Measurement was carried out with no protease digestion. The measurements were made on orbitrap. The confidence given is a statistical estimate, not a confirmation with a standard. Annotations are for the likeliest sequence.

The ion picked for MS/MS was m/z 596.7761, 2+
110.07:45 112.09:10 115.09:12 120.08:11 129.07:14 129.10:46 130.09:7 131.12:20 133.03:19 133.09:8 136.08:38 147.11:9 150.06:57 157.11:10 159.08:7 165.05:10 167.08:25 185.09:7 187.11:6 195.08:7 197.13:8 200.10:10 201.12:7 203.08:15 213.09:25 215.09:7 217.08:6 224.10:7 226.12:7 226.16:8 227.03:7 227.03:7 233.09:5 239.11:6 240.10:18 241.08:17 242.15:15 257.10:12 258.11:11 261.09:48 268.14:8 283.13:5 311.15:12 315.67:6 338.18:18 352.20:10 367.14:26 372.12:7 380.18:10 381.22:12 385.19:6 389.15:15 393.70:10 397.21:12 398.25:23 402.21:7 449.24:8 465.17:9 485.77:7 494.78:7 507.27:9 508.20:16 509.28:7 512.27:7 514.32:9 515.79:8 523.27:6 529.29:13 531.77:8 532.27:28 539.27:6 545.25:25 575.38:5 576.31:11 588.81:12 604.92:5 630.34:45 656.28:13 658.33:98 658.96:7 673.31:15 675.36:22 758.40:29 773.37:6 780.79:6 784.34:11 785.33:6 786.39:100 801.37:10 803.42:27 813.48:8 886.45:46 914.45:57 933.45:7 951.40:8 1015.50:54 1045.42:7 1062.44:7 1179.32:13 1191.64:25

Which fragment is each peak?
b(6) at 786.39, b(5) at 658.33, y(1) at 150.06, b(7) at 914.45, y(2)-H2O at 261.09, a(7) at 886.45, a(5) at 630.34, a(6) at 758.40, internal QRME at 545.25, b(3) at 398.25, y(3)-H2O at 389.15, b(2) at 242.15, b(4) at 529.29, b(3)-NH3 at 381.22, R-NH3 immonium at 112.09, b(6)^2 at 393.70, y(7) at 951.40, y(8)-NH3 at 1062.44, b(4)-NH3 at 512.27, b(6)-NH3^2 at 385.19

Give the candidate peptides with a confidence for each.
LQRMEQQEM (prob. 99%)

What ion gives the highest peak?
m/z 786.39 represents b(6), namely the first 6 residues (LQRMEQ), charge 1+.

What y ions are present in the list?
y1 and y7.

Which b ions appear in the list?
b2, b3, b4, b5, b6 and b7.

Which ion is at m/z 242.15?
The peak at m/z 242.15 is assigned to b(2), which represents the first 2 residues (LQ), charge 1+.